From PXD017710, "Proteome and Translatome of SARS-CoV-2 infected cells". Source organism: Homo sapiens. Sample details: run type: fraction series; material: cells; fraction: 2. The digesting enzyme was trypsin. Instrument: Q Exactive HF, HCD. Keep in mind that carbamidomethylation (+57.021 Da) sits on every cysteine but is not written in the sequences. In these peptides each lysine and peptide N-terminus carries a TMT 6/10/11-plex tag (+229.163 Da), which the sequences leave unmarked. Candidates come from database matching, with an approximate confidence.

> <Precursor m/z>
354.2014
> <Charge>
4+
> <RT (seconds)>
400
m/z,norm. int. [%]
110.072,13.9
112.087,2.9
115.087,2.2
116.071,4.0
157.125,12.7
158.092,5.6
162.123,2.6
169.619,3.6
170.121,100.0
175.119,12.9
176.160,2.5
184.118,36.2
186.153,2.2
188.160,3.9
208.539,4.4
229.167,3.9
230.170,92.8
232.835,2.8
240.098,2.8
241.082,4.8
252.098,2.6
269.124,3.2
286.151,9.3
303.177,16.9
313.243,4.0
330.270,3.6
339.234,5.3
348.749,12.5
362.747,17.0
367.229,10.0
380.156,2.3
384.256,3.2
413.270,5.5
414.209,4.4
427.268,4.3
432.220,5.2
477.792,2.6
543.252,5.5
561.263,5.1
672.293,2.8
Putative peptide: HKEEEQR (confidence 0.99)
Modified residues: only the fixed ones; Monoisotopic mass: 1412.7778 Da; Mass error: -0.9 ppm; Share of listed intensity explained: 57%; Bond coverage: 6 of 6; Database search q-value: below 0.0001; From protein: Optic atrophy 3 protein (OPA3, Q9H6K4); Residues: 110-116; Precursor neutral mass: 1412.776 Da; Residues the ladder does not order: none
Interpreted peaks: 110.072: Imm-H, 112.087: Imm-R-NH3, 158.092: y1-NH3, 175.119: y1, 184.118: b1^2, 230.170: intact tag, 286.151: y2-NH3, 303.177: y2, 339.234: a1, 362.747: b2^2, 367.229: b1, 414.209: y3-H2O, 427.268: b3^2, 432.220: y3, 543.252: y4-H2O, 561.263: y4, 672.293: y5-H2O